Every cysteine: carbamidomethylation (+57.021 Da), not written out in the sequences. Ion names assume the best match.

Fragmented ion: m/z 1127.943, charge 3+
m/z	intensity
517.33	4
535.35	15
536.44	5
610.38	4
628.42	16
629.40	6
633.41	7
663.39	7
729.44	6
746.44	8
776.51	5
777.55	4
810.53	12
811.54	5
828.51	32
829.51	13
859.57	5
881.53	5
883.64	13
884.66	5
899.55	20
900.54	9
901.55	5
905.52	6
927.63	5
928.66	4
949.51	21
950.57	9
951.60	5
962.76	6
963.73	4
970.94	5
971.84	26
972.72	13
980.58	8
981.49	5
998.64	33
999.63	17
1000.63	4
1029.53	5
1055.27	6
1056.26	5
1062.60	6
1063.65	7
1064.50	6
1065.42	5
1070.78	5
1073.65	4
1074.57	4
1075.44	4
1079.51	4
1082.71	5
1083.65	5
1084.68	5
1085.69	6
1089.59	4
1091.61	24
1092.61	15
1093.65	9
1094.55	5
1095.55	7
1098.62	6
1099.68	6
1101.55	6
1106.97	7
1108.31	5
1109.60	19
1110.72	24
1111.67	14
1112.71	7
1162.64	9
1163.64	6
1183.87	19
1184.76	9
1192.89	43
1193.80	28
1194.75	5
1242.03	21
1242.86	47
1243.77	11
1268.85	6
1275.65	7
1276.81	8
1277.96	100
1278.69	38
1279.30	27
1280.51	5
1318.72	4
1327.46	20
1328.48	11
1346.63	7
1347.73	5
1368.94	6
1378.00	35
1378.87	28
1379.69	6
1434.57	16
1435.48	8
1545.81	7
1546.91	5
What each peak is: 535.35 = y5; 663.39 = y6; 776.51 = y7; 905.52 = y8; 1091.61 = y10; 1162.64 = y11; 1275.65 = y12; 1545.81 = y15; 971.84 = y19^2; 1192.89 = y23^2; 1242.03 = y24^2; 1277.96 = y25^2; 1327.46 = y26^2; 1378.00 = y27^2; 1434.57 = y28^2; 628.42 = b6; 729.44 = b7; 828.51 = b8; 899.55 = b9; 998.64 = b10; 517.33 = y5-18; 1073.65 = y10-18; 1183.87 = y23-18^2; 610.38 = b6-18; 810.53 = b8-18; 881.53 = b9-18; 980.58 = b10-18; 1110.72 = b22^2 or b11-17; 536.44 = y5 isotope; 629.40 = b6 isotope; 829.51 = b8 isotope; 900.54 = b9 isotope; 981.49 = b10-18 isotope; 999.63 = b10 isotope; 1092.61 = y10 isotope; 1163.64 = y11 isotope; 1546.91 = y15 isotope
Peptide call: GKTDLITVAVEPTDSPVIAQALAGEEIKPGPHK (50%); else GKTDLITVAVEPTDSPVIAQALAGEELKPGPHK (50%)
Precursor neutral mass: 3380.807 Da

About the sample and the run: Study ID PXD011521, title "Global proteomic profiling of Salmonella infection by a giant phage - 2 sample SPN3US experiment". Protease used: trypsin. Spectrometer: LTQ Orbitrap Velos. Expect fragment mass errors of up to 0.5 m/z.